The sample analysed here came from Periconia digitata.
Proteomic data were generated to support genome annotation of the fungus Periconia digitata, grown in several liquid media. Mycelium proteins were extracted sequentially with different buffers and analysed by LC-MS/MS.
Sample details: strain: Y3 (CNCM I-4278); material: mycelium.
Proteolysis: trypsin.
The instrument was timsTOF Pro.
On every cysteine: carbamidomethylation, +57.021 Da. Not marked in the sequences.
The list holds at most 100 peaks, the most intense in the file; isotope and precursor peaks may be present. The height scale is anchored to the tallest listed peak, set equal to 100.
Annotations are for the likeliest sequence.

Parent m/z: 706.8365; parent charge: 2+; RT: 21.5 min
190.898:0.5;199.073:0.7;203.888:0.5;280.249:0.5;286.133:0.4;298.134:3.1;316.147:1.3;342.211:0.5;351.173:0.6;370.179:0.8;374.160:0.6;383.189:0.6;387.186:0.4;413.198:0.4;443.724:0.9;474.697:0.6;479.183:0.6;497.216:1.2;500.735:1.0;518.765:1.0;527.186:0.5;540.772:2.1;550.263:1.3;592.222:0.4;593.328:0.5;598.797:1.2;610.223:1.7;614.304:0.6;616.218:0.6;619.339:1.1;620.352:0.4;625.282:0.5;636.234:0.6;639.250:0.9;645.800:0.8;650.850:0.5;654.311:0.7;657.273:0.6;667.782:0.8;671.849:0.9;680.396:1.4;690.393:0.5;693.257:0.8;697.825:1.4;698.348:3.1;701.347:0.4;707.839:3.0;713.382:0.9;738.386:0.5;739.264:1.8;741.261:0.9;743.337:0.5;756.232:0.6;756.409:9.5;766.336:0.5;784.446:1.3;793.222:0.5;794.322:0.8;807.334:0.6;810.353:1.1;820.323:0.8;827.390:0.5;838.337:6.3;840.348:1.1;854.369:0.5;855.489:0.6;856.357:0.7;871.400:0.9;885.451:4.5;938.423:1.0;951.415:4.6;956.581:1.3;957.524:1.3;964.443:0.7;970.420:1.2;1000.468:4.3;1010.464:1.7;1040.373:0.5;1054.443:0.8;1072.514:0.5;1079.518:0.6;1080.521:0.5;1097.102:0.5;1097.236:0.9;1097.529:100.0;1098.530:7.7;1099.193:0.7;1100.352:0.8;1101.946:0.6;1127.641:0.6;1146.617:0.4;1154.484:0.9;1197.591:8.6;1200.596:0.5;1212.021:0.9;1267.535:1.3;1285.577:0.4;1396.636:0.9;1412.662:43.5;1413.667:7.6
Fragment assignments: y5+ (619.339) | y6+ (756.409) | y7+ (885.451) | y8+ (1000.468) | y8++ (500.735) | y9+ (1097.529) | y10++ (598.797) | b3+ (316.147) | b4+ (413.198) | b6+ (657.273) | b7+ (794.322) | y6-H2O+ (738.386) | y9-H2O+ (1079.518) | b2-H2O+ (199.073) | b3-H2O+ (298.134) | b6-H2O+ (639.250) | precursor-H2O++ (697.825) | precursor+ (1412.662) | int(PDEH) (479.183) | int(HMEV) (497.216) | int(EHME) (527.186) | int(PDEHM) (610.223) | int(PDEHME) (739.264) | y9-H2O+ isotope (1080.521) | y9+ isotope (1098.530) | precursor+ isotope (1413.667)
Possible identities:
1) DTVPDEHMEVLK | near certain, 99%
PTMs: none
Precursor error: -4.9 ppm
Share of listed intensity explained: 72%
Bond coverage: 6 of 11
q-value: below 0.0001
Precursor neutral mass: 1411.658 Da
Order not shown by the fragments: D1-T2, M8-K12